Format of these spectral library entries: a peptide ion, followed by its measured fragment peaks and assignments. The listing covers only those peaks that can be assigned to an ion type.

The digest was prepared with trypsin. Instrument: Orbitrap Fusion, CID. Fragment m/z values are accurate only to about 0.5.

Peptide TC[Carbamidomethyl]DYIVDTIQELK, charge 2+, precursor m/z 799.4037
moz: 377.1, int: 24, label: b3;
moz: 389.3, int: 8, label: y3;
moz: 512.3, int: 13, label: a4;
moz: 517.3, int: 19, label: y4;
moz: 522.2, int: 8, label: b4-H2O;
moz: 540.3, int: 20, label: b4;
moz: 625.3, int: 16, label: a5;
moz: 630.3, int: 19, label: y5;
moz: 635.3, int: 20, label: b5-H2O;
moz: 653.3, int: 40, label: b5;
moz: 654.3, int: 12, label: b5 13C;
moz: 731.5, int: 18, label: y6;
moz: 752.3, int: 30, label: b6;
moz: 753.3, int: 8, label: b6 13C;
moz: 790.3, int: 14, label: precursor-H2O++;
moz: 846.5, int: 66, label: y7;
moz: 847.5, int: 26, label: y7 13C;
moz: 867.4, int: 9, label: b7;
moz: 927.6, int: 7, label: y8-H2O;
moz: 945.5, int: 100, label: y8;
moz: 946.5, int: 44, label: y8 13C;
moz: 1058.6, int: 37, label: y9;
moz: 1059.6, int: 21, label: y9 13C;
moz: 1081.5, int: 8, label: b9;
moz: 1221.7, int: 18, label: y10;
moz: 1222.6, int: 11, label: y10 13C;
moz: 1336.7, int: 27, label: y11;
moz: 1337.7, int: 12, label: y11 13C;
moz: 1451.7, int: 14, label: b12
Confidence: firm

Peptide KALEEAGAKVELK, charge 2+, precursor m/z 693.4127
moz: 243.3, int: 7, label: y2-NH3;
moz: 260.1, int: 25, label: y2;
moz: 389.2, int: 9, label: y3;
moz: 424.4, int: 15, label: b4-H2O;
moz: 442.3, int: 12, label: b4;
moz: 488.4, int: 13, label: y4;
moz: 553.4, int: 8, label: b5-H2O;
moz: 564.0, int: 18, label: b11++;
moz: 571.4, int: 19, label: b5;
moz: 594.1, int: 40, label: y11++;
moz: 616.5, int: 11, label: y5;
moz: 620.6, int: 37, label: b12++ or y12-H2O++;
moz: 629.4, int: 64, label: y12++;
moz: 642.4, int: 24, label: b6;
moz: 669.5, int: 15, label: y6-H2O;
moz: 684.6, int: 100, label: precursor-H2O++;
moz: 744.5, int: 31, label: y7;
moz: 745.4, int: 16, label: y7 13C;
moz: 770.4, int: 19, label: b8;
moz: 771.3, int: 11, label: b8 13C;
moz: 798.5, int: 7, label: y8-NH3;
moz: 815.5, int: 39, label: y8;
moz: 816.5, int: 17, label: y8 13C;
moz: 898.6, int: 11, label: b9;
moz: 899.6, int: 7, label: b9 13C;
moz: 927.5, int: 9, label: y9-NH3;
moz: 944.6, int: 39, label: y9;
moz: 945.5, int: 14, label: y9 13C;
moz: 979.5, int: 11, label: b10-H2O;
moz: 997.6, int: 11, label: b10;
moz: 1073.6, int: 27, label: y10;
moz: 1074.6, int: 13, label: y10 13C;
moz: 1126.6, int: 48, label: b11;
moz: 1127.6, int: 19, label: b11 13C;
moz: 1186.6, int: 16, label: y11;
moz: 1187.8, int: 13, label: y11 13C;
moz: 1239.7, int: 19, label: b12;
moz: 1257.8, int: 18, label: y12;
moz: 1258.7, int: 7, label: y12 13C
Confidence: firm

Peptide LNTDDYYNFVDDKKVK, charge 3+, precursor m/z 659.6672
moz: 228.2, int: 9, label: b2;
moz: 329.2, int: 4, label: b3;
moz: 427.2, int: 3, label: b4-NH3;
moz: 578.2, int: 13, label: b14+++ or y14-H2O+++;
moz: 616.3, int: 17, label: y15-H2O+++ or y15-NH3+++;
moz: 628.6, int: 9, label: y10++;
moz: 704.3, int: 6, label: b6-H2O;
moz: 710.0, int: 12, label: y11++;
moz: 732.5, int: 3, label: y6;
moz: 767.6, int: 16, label: y12++;
moz: 825.3, int: 33, label: y13++;
moz: 866.7, int: 19, label: b14++ or y14-H2O++;
moz: 875.7, int: 100, label: y14++;
moz: 923.7, int: 15, label: y15-H2O++;
moz: 932.7, int: 22, label: y15++
Confidence: firm

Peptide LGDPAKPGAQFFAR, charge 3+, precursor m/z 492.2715
moz: 171.1, int: 5, label: b2;
moz: 286.2, int: 26, label: b3;
moz: 393.2, int: 5, label: y3;
moz: 397.4, int: 19, label: y11+++;
moz: 404.4, int: 6, label: b9++;
moz: 435.8, int: 28, label: y12+++;
moz: 447.4, int: 5, label: y8++;
moz: 454.2, int: 3, label: b5;
moz: 468.4, int: 8, label: b10++;
moz: 540.3, int: 6, label: y4;
moz: 547.0, int: 4, label: y10++;
moz: 582.4, int: 3, label: b6;
moz: 595.4, int: 100, label: y11++;
moz: 652.8, int: 32, label: y12++;
moz: 681.6, int: 40, label: y13++;
moz: 807.5, int: 3, label: b9;
moz: 893.4, int: 3, label: y8
Confidence: firm